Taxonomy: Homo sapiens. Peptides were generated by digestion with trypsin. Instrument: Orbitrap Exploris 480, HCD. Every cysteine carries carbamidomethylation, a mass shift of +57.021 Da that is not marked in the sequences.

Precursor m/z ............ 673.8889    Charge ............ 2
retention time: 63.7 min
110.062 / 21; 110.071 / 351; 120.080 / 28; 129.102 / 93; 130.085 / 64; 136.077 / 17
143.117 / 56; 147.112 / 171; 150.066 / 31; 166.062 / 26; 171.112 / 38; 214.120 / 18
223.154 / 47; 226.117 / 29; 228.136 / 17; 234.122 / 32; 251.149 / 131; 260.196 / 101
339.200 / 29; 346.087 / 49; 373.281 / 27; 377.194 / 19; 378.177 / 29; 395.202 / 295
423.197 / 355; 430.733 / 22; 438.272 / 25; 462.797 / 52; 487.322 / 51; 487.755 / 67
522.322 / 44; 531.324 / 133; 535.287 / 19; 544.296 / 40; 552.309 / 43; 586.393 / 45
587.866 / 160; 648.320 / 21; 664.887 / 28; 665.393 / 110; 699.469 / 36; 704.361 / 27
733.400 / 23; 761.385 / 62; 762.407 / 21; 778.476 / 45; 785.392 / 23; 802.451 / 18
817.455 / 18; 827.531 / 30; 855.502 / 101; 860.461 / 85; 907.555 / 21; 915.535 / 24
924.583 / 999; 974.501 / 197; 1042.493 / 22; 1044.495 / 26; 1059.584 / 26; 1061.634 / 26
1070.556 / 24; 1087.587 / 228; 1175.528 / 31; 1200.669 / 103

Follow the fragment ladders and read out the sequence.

The neutral mass is 1345.763 Da for the 2+ precursor at m/z 673.8889.

y series | from C-terminus | start H2O + H+ (19.018):
y1 147.112: +128.094 = K
y2 260.196: +113.084 = L/I
y3 373.281: +113.085 = L/I
y4 487.322: +114.041 = N
y5 586.393: +99.071 = V
y6 699.469: +113.076 = L/I
y7 827.531: +128.062 = Q
y8 924.583: +97.052 = P
y9 1061.634: +137.051 = H
Taking the last y ion from MH+ leaves 285.14 = a gap that could be E + R, or V + W

b ladder as read from the N-terminus, with a proton (1.007) as the base:
b 423.197: +422.190 = an unread stretch
b 761.385: +338.188 = an unread stretch
b 860.461: +99.076 = V
b 974.501: +114.040 = N
b 1087.587: +113.086 = L/I
b 1200.669: +113.082 = L/I
Taking water and the last b ion from MH+ leaves 128.09 = K

Putting the steps together: [285.14]HPQLVNLLK. This is not a full sequence. L = Leu or Ile.

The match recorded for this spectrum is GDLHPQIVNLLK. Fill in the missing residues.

Gap 285.14 -> GDL (285.132)
Whole peptide: calculated 1345.772 Da, measured 1345.763.

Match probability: 99%
Peaks accounted for:
  924.583 y8
  423.197 b4
  110.071 H immonium
  395.202 a4
  1087.587 b10
  974.501 b9
  147.112 y1
  587.866 y10^2+
  531.324 y9^2+
  251.149 internal LH
  665.393 internal PQIVNL
  1200.669 b11
  260.196 y2
  129.102 y1-18
  860.461 b8
  487.755 b9^2+
  130.085 y1-17
  761.385 b7
  462.797 y8^2+
  487.322 y4
  223.154 internal LH-28
  586.393 y5
  552.309 internal PQIVN
  544.296 b10^2+
  699.469 y6
  827.531 y7
  339.200 internal PQI
  226.117 internal PQ
  664.887 prec-18^2+
  373.281 y3
  1061.634 y9
  1059.584 a10
  438.272 internal PQIV
  1070.556 b10-17
  733.400 a7
  430.733 b8^2+
  907.555 y8-17
  535.287 b10-18^2+
  228.136 internal NL